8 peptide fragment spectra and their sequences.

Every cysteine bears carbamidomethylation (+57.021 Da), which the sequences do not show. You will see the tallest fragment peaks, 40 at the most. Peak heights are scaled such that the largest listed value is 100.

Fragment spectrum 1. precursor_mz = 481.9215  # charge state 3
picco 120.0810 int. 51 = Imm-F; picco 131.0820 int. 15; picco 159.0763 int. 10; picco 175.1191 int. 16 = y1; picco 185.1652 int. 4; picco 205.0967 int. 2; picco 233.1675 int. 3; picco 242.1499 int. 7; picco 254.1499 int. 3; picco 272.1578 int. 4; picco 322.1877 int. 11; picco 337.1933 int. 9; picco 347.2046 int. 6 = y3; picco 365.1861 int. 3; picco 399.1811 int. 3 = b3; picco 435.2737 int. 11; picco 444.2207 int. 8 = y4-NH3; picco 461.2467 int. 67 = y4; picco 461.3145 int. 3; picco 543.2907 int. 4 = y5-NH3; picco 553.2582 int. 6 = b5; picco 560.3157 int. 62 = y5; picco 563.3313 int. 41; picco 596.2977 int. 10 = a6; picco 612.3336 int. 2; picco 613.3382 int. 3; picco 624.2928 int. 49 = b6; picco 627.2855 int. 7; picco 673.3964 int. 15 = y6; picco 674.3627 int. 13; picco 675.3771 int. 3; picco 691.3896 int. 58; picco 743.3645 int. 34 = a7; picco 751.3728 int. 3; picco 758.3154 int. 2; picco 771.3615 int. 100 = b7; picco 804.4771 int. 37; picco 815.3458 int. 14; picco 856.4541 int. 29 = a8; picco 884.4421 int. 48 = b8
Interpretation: (-17.03)-QMRPGAFLVNTAR
Match confidence: 99%
Runners-up: none found

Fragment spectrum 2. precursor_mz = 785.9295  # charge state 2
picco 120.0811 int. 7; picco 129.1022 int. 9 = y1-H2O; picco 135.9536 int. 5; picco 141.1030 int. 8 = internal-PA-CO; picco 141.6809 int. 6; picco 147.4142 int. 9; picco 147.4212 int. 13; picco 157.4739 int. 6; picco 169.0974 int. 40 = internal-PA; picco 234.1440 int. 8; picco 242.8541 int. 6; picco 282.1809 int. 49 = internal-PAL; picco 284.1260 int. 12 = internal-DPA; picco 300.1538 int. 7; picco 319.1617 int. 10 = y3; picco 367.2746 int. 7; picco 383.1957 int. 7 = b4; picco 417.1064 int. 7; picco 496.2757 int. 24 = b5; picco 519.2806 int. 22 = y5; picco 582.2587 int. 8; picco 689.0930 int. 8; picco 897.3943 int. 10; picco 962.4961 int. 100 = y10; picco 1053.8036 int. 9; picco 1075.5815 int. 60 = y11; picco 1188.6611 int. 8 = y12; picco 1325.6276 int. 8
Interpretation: VDPALIGGMVVSIGDK
Match confidence: 90%
Runners-up: none found

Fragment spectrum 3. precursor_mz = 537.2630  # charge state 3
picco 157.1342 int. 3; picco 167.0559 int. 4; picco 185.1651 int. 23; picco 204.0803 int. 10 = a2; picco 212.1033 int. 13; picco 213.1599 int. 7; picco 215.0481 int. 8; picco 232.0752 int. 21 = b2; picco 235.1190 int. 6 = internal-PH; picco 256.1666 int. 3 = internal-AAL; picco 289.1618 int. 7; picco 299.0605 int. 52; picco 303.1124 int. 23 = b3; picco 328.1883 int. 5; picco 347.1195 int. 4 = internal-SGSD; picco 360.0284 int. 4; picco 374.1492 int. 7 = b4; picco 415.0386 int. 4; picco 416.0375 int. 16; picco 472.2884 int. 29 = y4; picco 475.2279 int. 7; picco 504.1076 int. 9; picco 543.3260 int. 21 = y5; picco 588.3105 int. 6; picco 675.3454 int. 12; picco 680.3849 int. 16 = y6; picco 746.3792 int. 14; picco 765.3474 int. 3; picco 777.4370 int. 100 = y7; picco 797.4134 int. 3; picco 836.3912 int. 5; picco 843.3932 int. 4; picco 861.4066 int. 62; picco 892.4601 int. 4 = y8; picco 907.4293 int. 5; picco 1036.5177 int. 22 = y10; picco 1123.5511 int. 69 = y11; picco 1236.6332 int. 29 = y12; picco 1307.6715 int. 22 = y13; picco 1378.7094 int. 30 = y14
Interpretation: ACAALSGSDPHAPLSR
Match confidence: 99%
Runners-up: none found

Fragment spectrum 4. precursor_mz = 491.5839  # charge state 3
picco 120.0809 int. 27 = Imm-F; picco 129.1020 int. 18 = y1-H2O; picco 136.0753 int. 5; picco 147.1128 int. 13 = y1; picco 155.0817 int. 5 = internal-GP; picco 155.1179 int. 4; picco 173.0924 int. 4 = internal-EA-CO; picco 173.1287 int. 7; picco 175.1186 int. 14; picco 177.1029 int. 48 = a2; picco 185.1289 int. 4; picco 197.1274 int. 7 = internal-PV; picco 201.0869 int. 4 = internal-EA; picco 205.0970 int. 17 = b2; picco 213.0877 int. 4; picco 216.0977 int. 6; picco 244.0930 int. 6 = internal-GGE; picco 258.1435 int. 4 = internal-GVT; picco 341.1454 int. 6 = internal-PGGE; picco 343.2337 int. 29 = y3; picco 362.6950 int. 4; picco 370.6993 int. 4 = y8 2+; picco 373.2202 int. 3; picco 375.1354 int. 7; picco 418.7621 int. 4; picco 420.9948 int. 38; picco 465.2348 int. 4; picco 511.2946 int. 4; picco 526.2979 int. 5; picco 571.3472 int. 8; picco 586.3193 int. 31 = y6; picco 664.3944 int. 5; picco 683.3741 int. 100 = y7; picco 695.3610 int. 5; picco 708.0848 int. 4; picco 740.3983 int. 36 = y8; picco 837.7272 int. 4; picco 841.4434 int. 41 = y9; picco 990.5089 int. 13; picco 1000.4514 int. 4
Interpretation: GFEAAGVTGPGGEPVK
Match confidence: 90%
Runners-up: none found

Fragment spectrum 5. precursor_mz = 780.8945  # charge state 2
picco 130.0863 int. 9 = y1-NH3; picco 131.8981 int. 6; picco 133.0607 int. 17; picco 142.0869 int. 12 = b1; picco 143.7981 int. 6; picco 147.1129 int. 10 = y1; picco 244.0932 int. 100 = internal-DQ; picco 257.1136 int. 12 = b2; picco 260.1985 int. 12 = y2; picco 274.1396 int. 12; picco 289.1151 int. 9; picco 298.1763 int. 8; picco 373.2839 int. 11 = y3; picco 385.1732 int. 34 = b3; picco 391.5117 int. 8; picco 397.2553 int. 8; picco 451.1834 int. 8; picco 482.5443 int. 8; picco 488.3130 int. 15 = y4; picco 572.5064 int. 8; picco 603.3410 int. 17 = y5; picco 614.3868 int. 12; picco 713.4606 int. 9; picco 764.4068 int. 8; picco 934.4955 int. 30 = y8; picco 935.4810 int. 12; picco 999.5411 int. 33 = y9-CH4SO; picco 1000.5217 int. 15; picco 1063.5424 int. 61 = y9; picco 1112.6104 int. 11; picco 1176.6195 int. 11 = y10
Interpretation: (+42.01)-VDQIEM(+15.99)ALDDIIK
Match confidence: 99%
Runners-up: none found

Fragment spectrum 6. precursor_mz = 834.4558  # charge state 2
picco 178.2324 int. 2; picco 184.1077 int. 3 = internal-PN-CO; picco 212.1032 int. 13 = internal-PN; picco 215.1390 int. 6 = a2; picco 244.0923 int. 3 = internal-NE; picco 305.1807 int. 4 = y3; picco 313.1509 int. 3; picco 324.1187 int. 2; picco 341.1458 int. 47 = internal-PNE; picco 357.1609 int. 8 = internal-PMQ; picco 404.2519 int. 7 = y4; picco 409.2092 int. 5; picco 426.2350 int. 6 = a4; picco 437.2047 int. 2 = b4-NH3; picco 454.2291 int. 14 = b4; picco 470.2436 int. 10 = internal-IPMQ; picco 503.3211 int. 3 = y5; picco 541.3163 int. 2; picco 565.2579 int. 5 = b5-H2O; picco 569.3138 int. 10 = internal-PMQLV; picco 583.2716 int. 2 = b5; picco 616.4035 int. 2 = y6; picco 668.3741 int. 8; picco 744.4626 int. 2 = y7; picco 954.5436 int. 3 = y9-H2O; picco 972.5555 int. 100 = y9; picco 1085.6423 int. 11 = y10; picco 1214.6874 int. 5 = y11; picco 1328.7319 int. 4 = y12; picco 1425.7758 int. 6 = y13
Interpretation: ELPNEIPMQLVVGTK
Match confidence: 99%
Runners-up: none found

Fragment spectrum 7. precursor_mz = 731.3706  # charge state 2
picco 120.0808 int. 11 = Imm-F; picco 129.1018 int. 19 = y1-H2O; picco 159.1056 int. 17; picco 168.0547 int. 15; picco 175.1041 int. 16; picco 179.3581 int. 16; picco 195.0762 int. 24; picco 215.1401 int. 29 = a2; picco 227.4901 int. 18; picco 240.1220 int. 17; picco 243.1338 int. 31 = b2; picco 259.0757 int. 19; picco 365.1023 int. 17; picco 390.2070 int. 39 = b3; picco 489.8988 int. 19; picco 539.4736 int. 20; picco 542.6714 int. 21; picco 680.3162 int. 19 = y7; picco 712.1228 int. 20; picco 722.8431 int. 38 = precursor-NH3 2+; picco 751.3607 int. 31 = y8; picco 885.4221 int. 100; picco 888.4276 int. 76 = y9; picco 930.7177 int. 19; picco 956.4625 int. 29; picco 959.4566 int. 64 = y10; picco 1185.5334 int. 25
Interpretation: ELFLAHASNSTGSK
Match confidence: 90%
Runners-up: none found

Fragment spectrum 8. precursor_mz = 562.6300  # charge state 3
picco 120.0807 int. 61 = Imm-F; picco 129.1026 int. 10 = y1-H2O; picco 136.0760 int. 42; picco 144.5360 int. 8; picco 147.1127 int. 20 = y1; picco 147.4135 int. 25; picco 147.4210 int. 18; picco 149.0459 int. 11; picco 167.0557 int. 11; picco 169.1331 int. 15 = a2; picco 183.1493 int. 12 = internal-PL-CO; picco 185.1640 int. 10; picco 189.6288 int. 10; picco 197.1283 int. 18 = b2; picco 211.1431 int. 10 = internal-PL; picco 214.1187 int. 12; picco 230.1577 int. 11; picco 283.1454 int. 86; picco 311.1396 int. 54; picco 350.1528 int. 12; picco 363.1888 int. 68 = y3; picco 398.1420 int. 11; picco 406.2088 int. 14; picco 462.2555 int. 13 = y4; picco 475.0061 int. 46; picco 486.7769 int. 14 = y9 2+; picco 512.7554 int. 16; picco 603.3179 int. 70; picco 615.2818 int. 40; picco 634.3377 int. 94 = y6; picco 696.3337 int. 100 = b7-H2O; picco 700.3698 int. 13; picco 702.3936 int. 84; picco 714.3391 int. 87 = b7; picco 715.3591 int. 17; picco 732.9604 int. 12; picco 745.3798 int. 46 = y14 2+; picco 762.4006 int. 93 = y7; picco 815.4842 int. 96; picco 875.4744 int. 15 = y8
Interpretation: VPPFDASPLQATVTDK
Match confidence: 99%
Runners-up: none found

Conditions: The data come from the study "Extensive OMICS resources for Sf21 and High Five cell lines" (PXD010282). Organisms in this study: Spodoptera frugiperda and Trichoplusia ni. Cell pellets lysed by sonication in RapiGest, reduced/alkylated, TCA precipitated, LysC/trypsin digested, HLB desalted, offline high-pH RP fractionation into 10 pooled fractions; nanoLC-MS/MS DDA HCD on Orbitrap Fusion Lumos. enzyme=trypsin. Processing: isotope clusters collapsed and converted to charge 1; other peaks left as measured.